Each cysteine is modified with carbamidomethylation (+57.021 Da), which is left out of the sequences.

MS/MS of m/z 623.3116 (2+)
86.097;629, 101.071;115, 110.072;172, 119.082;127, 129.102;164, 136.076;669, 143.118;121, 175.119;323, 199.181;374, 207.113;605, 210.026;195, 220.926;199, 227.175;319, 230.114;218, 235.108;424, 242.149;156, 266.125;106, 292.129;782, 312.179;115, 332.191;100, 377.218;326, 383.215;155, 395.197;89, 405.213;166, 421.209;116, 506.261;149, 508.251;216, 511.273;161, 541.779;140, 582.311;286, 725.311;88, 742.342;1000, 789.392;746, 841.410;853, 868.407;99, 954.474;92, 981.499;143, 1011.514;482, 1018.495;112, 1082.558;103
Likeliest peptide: YAGLVCAQAHR 0.99
PTMs: only the fixed ones
Elemental formula: C53H84N18O15S
Precursor error: +0.2 ppm
Share of listed intensity explained: 70%
Bonds covered: 10 of 10
Residues whose order the peaks leave open: none
Assignments:
* 742.342 = y(6)
* 841.410 = y(7)
* 292.129 = b(3)
* 136.076 = immonium Y
* 86.097 = immonium L/I
* 207.113 = a(2)
* 1011.514 = y(9)
* 235.108 = b(2)
* 377.218 = a(4)
* 175.119 = y(1)
* 582.311 = y(5)
* 110.072 = immonium H
* 405.213 = b(4)
* 511.273 = y(4)
* 242.149 = internal AGL
* 383.215 = y(3)
* 506.261 = y(9)^2
* 541.779 = y(10)^2
* 421.209 = y(7)^2
* 101.071 = immonium Q
* 312.179 = y(2)
* 1082.558 = y(10)
* 725.311 = y(6)-17

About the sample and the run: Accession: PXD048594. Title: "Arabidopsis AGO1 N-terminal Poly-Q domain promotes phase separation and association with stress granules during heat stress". The material is from Arabidopsis thaliana. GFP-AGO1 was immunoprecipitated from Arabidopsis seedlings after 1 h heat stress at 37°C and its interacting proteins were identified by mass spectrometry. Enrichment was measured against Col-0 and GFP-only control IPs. Sample details: material: seedlings, GFP immunoprecipitate. Proteins were digested with trypsin. The experiment used Q Exactive Plus as its mass spectrometer.